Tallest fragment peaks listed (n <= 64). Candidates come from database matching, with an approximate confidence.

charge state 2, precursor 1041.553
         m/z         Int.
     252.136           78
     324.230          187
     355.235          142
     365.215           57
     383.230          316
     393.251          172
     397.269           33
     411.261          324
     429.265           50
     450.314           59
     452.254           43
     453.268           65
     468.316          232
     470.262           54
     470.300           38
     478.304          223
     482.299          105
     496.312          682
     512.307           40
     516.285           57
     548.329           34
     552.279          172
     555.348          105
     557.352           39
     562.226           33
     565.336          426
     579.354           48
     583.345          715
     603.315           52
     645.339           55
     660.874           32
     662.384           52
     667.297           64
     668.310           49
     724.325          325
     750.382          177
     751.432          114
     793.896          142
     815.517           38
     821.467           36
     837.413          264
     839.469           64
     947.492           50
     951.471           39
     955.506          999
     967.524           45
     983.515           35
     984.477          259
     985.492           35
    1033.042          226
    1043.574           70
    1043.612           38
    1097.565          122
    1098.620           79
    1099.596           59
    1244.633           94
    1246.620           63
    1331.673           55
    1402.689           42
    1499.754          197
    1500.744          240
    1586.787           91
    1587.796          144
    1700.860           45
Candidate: ATPLLSPASFLFLGDYVDR 0.80 or ATPILSPASFLFLGDYVDR 0.15
Precursor neutral mass: 2081.091 Da
Assigned peaks, taking the likeliest candidate: 252.136 (b3-H2O) | 324.230 (internal PLL) | 355.235 (a4) | 365.215 (b4-H2O) | 383.230 (b4) | 411.261 (internal PLLS) | 468.316 (a5) | 478.304 (b5-H2O) | 496.312 (b5) | 516.285 (internal PASFL) | 552.279 (y4) | 555.348 (a6) | 565.336 (b6-H2O) | 579.354 (internal PLLSPA) | 583.345 (b6) | 662.384 (b7-H2O) | 667.297 (y5) | 724.325 (y6) | 750.382 (y13++) | 751.432 (b8) | 793.896 (y14++) | 837.413 (y7) | 955.506 (y17++) | 967.524 (b10-H2O) | 984.477 (y8) | 1033.042 (prec-NH3++) | 1097.565 (y9) | 1098.620 (b11) | 1244.633 (y10) | 1331.673 (y11) | 1402.689 (y12) | 1499.754 (y13) | 1500.744 (y13 M+1) | 1586.787 (y14) | 1587.796 (y14 M+1)

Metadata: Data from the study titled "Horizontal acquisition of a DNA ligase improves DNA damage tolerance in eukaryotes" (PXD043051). Source organism: Adineta vaga. Sample conditions: material: whole animal soluble protein extract. Peptides were generated by digestion with trypsin. These spectra were measured on timsTOF Pro.